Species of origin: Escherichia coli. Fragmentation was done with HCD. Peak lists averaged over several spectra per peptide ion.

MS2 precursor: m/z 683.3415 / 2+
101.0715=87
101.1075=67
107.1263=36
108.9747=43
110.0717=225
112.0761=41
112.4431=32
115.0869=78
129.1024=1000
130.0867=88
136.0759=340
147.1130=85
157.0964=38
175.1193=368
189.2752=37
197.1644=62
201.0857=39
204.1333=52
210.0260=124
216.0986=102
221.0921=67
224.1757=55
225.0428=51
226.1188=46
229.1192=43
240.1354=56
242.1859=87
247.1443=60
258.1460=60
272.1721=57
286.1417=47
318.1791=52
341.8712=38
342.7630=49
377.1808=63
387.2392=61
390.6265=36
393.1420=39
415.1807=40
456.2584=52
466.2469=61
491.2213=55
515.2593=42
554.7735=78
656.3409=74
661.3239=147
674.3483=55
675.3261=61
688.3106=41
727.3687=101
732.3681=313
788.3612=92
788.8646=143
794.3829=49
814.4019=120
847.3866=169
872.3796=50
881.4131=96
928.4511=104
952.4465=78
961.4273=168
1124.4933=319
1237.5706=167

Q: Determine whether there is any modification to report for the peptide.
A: Modifications to report: none.

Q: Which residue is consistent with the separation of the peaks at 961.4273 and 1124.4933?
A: The two peaks differ by 163.0660; this matches tyrosine (Y), residue mass 163.0633.

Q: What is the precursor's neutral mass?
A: Evaluating 2 × (m/z − 1.00728) gives 1364.668 Da.

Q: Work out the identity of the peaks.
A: [(175.12, "y1 +R"), (491.22, "y4 +SND"), (661.32, "y6 +GI"), (732.37, "y7 +A"), (847.39, "y8 +D"), (961.43, "y9 +N"), (1124.49, "y10 +Y"), (1237.57, "y11 +L"), (242.19, "b2 +KL"), (224.18, "b2-18"), (387.24, "b3-18"), (101.11, "a1"), (674.35, "prec-18^2"), (240.14, "int(GIS-18)"), (258.15, "int(GIS)"), (393.14, "int(YND)"), (136.08, "immonium Y")]

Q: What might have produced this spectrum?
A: {"KLYNDAGISNDR": "99%"}

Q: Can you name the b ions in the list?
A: b2.

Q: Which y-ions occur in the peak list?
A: y1, y4, y6, y7, y8, y9, y10 and y11.

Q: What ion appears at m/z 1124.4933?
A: The signal at m/z 1124.4933 is annotated y10: the last 10 residues (YNDAGISNDR), charge 1+.

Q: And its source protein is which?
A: Transaldolase B (talB, P0A870), residues 117 to 128.